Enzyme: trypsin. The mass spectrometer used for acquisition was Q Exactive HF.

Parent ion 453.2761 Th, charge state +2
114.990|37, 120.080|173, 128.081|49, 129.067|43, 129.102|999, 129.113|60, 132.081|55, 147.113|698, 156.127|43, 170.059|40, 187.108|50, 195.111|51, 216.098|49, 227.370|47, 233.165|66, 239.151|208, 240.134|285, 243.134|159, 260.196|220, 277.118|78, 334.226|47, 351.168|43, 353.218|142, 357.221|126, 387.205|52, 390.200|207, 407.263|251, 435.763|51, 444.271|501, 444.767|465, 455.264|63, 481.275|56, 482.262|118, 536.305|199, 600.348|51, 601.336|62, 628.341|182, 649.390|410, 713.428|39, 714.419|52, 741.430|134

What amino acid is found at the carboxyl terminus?
Lysine [K].

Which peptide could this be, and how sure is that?
QKLEFLK [0.99]

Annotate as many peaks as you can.
120.08 F immonium, 129.10 y1-H2O, 147.11 y1, 239.15 b2-H2O, 240.13 b2-NH3, 243.13 internal LE, 260.20 y2, 277.12 internal EF, 353.22 b3-NH3, 390.20 internal LEF, 407.26 y3, 444.27 precursor-H2O++, 444.77 precursor-NH3++, 481.28 b4-H2O, 482.26 b4-NH3, 536.31 y4, 628.34 b5-H2O, 649.39 y5, 741.43 b6-H2O